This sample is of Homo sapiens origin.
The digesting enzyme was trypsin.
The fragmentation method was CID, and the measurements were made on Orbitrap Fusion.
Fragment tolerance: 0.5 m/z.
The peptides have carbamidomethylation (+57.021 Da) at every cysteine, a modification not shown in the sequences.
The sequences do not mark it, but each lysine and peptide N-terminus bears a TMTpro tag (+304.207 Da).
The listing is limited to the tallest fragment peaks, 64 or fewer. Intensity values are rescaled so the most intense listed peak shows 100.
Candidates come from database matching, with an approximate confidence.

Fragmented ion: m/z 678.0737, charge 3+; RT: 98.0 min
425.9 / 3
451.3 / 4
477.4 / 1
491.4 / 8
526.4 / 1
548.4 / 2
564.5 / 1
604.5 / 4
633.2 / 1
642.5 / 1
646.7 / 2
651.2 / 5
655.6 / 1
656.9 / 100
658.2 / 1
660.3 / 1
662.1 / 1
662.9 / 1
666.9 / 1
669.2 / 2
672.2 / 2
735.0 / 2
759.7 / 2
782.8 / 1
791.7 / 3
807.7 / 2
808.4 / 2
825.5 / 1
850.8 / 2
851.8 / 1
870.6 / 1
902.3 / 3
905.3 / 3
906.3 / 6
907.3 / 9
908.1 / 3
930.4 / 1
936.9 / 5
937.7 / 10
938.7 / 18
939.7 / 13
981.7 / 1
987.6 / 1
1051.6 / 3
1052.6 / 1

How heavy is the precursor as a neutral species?
Computed: 2031.199 Da. Method: (m/z − 1.00728) × 3.

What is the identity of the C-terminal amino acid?
Lysine, i.e. K.

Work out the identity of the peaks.
451.3: y1, 1051.6: y6, 425.9: b2++, 491.4: b3++, 604.5: b5++, 791.7: b8++, 1052.6: y6 isotope

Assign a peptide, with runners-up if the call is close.
LKMPEM(+15.99)NIK 0.99

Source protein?
Neuroblast differentiation-associated protein AHNAK (AHNAK, Q09666), residues 2567 to 2575.

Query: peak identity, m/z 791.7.
Ion b8++ is the peak at m/z 791.7: the first 8 residues (LKMPEMNI), charge 2+.

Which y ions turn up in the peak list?
y1 and y6.